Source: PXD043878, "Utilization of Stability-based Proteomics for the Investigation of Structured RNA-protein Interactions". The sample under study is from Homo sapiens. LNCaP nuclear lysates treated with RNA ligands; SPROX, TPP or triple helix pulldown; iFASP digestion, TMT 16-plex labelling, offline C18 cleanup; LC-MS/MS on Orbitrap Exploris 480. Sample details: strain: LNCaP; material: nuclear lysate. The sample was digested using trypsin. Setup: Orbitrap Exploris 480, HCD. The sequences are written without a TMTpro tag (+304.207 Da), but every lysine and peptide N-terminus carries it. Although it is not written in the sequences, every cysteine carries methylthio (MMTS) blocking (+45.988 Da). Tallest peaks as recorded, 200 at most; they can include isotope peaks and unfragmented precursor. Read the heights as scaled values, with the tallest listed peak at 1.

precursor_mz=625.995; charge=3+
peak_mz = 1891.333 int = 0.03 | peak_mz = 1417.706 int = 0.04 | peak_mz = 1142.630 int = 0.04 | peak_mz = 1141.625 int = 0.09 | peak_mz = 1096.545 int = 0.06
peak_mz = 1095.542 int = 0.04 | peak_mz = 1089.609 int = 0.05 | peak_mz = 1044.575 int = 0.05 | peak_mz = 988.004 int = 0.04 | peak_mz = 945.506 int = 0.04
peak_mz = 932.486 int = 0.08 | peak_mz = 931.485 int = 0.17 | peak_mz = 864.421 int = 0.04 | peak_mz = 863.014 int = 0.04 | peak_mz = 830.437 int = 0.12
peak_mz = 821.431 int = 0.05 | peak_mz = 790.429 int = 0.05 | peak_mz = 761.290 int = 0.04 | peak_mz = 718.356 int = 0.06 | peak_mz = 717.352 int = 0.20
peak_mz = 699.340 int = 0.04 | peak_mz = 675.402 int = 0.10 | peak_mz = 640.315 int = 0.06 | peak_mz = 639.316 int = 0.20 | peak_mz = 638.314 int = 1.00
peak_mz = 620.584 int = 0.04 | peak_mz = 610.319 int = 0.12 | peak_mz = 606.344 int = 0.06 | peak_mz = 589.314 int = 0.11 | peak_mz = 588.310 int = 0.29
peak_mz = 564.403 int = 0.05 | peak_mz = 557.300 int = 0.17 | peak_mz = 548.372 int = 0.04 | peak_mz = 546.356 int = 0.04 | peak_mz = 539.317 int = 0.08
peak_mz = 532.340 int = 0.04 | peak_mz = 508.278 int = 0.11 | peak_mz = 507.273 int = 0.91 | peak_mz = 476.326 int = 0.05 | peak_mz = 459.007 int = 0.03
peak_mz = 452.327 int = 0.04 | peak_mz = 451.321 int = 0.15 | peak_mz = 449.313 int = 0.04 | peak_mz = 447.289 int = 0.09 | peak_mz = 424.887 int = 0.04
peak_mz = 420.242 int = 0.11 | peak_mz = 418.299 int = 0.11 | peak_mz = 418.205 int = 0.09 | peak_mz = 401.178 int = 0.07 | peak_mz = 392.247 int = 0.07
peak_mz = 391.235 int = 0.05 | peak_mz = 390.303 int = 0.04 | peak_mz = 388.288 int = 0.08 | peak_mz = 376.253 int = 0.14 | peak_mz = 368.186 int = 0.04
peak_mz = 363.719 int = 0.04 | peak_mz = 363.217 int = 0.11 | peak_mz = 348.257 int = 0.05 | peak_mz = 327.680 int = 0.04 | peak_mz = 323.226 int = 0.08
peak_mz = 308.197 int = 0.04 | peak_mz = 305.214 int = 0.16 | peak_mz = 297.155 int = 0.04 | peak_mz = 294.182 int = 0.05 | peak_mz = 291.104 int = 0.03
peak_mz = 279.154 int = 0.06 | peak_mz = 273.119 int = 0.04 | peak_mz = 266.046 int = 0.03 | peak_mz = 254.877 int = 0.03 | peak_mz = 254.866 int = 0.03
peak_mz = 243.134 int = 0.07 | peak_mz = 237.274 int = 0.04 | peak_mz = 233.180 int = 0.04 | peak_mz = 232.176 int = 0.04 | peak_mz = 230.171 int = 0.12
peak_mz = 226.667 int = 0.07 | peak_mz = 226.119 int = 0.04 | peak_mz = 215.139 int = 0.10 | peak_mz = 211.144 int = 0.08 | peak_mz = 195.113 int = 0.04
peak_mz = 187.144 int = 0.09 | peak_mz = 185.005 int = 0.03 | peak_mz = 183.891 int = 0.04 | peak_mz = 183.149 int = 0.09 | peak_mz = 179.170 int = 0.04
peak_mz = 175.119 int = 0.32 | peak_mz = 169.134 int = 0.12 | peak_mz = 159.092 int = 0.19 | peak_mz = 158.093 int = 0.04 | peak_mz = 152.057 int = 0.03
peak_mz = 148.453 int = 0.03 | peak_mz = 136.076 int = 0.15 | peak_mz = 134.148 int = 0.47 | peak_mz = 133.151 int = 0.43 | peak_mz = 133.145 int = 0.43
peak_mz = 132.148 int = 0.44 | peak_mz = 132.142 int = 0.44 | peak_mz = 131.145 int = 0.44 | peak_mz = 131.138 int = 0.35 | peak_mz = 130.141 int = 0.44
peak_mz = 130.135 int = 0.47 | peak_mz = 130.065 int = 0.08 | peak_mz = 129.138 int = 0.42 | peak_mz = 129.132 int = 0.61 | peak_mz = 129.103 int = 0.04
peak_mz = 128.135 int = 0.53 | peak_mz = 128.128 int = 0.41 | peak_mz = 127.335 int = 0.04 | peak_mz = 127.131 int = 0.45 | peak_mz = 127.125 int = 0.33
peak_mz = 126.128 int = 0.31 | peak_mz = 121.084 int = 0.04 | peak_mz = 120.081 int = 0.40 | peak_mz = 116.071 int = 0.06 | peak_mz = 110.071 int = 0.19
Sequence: SDMPPLTLEGIQDR
Est. probability: 99%
Modified residues: only the fixed ones
Molecular formula: C74[13C]7H135N19[15N]2O27S
Monoisotopic mass: 1874.9733 Da
Matched intensity: 73%
Observed mass: 1874.963 Da
Labelled peaks:
175.12,y1
418.21,y3
588.31,y5
717.35,y6
830.44,y7
931.49,y8
1044.58,y9
1141.63,y10
392.25,b1
507.27,b2
638.31,b3
945.51,b6
158.09,y1-NH3
273.12,y2-NH3
401.18,y3-NH3
699.34,y6-H2O
610.32,a3
183.15,PL-CO internal
187.14,LT-CO internal
195.11,PP internal
211.14,PL internal
215.14,LT internal
243.13,LE internal
308.20,PPL internal
305.21,intact tag
126.13,reporter ion
127.13,reporter ion
127.13,reporter ion
128.13,reporter ion
128.14,reporter ion
129.13,reporter ion
129.14,reporter ion
130.14,reporter ion
130.14,reporter ion
131.14,reporter ion
131.15,reporter ion
132.14,reporter ion
132.15,reporter ion
133.15,reporter ion
133.15,reporter ion
134.15,reporter ion
508.28,b2 M+1
589.31,y5 M+1
639.32,b3 M+1
640.32,b3 M+2
718.36,y6 M+1
932.49,y8 M+1
1142.63,y10 M+1